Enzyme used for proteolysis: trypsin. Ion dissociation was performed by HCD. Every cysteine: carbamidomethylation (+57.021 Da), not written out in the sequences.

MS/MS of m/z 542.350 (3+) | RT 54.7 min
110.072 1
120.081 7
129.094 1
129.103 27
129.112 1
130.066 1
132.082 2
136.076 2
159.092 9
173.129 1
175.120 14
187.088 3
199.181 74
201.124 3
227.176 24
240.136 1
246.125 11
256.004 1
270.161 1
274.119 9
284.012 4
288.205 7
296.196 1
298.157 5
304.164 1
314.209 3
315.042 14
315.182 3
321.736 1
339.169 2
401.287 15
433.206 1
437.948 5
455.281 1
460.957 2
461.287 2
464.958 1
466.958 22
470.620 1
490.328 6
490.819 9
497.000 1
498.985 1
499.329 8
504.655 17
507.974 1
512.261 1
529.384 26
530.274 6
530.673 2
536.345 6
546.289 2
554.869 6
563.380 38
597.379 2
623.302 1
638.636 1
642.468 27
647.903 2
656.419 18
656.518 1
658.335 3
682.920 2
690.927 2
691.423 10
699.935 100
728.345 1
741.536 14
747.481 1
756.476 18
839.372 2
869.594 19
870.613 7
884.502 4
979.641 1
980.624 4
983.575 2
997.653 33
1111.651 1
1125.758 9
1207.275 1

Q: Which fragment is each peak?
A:
  175.120 y1
  288.205 y2
  401.287 y3
  529.384 y4
  642.468 y5
  321.736 y5++
  741.536 y6
  869.594 y7
  997.653 y8
  499.329 y8++
  1125.758 y9
  563.380 y9++
  656.419 y10++
  437.948 y10+++
  699.935 y11++
  466.958 y11+++
  756.476 y12++
  504.655 y12+++
  227.176 b2
  314.209 b3
  884.502 b7
  983.575 b8
  980.624 y8-NH3
  490.819 y8-NH3++
  554.869 y9-NH3++
  647.903 y10-NH3++
  690.927 y11-H2O++
  691.423 y11-NH3++
  296.196 b3-H2O
  199.181 a2
  536.345 p-H2O+++
  173.129 int LS-CO
  201.124 int LS
  246.125 int SW-CO
  274.119 int SW
  315.182 int WK
  530.274 int SWKQ
  159.092 imm. W

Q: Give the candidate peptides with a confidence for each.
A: LLSWKQQVLKLLR
Confidence: 99%
Other possibilities: n/a